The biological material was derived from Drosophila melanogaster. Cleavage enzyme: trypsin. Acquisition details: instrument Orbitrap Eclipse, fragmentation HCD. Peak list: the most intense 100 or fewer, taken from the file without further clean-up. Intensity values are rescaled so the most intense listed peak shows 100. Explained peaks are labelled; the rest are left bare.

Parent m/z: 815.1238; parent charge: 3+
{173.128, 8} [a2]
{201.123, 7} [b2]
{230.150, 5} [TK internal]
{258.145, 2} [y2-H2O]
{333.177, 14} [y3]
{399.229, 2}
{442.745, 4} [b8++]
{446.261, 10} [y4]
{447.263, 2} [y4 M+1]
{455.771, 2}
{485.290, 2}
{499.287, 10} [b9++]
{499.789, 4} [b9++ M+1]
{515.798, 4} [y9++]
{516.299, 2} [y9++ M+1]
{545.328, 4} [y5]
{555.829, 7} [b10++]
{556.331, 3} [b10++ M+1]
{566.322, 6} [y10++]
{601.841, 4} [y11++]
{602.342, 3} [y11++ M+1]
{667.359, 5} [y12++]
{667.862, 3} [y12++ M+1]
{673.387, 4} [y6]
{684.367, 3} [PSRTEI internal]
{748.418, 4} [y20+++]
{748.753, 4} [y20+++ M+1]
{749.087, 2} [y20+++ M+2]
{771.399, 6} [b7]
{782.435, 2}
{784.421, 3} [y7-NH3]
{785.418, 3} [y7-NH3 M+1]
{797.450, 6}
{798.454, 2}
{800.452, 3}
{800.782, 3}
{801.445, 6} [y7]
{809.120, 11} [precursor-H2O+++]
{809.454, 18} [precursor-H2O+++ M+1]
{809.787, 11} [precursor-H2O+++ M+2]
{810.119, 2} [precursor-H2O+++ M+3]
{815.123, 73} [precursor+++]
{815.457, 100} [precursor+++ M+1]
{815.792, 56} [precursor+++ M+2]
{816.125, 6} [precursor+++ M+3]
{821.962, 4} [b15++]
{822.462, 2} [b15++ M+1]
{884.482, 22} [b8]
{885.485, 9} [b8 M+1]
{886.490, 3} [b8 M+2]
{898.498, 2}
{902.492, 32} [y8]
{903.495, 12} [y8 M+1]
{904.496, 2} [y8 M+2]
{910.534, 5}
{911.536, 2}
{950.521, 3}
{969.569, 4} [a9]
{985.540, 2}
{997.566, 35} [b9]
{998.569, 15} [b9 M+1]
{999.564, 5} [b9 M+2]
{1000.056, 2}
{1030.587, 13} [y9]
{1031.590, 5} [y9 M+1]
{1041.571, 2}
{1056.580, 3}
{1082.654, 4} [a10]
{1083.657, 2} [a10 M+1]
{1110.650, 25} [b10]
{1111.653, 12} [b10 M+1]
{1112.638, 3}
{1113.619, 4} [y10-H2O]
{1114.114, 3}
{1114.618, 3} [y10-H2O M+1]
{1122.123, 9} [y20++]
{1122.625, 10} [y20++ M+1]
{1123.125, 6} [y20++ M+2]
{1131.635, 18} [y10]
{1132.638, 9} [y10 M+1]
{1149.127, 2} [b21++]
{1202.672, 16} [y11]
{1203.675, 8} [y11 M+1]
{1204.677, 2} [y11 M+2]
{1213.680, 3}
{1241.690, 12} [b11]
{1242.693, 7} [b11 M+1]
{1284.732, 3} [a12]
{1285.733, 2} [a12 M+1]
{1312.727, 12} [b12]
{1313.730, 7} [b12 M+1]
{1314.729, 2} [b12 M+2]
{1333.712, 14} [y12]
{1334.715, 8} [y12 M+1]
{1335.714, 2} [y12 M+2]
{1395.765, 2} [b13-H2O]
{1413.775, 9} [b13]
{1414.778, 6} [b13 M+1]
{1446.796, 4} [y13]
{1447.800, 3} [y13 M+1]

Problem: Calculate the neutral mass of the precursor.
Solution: The m/z less the proton mass (1.00728), all multiplied by 3, is 2442.350 Da.

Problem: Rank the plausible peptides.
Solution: VTPSRTEIIIMATKTQQVLGEK
Reliability: 99%
Runners-up: -